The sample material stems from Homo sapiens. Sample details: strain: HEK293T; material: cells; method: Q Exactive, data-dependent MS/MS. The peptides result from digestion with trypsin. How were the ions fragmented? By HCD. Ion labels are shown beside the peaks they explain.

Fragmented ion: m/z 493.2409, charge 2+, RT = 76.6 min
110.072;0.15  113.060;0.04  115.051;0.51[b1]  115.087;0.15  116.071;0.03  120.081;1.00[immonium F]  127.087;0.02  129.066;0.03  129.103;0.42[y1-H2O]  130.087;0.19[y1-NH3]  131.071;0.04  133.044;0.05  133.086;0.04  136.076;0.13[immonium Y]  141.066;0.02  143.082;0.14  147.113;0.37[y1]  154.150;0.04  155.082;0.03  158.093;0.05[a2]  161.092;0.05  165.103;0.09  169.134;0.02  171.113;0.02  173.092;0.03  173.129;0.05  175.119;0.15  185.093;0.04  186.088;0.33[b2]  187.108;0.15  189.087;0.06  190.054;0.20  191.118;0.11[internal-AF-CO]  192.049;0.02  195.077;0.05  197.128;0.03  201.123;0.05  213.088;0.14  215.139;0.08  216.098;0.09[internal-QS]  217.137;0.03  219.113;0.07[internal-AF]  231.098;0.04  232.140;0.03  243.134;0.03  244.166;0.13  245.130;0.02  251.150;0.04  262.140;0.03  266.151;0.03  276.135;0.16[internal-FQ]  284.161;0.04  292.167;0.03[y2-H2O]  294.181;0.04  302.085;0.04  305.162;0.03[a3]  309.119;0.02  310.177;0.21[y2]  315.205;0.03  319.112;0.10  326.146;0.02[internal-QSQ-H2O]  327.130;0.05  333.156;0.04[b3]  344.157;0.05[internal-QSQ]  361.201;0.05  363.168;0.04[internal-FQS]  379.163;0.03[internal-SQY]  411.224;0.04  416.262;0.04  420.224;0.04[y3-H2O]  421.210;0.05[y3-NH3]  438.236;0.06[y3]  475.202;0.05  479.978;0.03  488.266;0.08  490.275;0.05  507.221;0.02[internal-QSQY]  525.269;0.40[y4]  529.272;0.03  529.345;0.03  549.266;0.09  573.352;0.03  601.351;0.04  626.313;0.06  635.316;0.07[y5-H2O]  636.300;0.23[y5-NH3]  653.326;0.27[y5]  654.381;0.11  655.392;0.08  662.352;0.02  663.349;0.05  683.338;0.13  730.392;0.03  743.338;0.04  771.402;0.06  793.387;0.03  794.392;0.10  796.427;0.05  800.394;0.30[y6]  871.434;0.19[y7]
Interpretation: [+43.0058]-AAFQSQYK
Confidence: 0.99
Runners-up: none in contention
Mods: carbamylation on the N-terminus
Elemental formula: C44H64N12O14
Calculated monoisotopic mass: 984.4665 Da
Precursor error: +0.8 ppm
Bonds covered: 7 of 7
Protein match: ATP-dependent RNA helicase DDX42 (DDX42, Q86XP3)
Residues: 701-708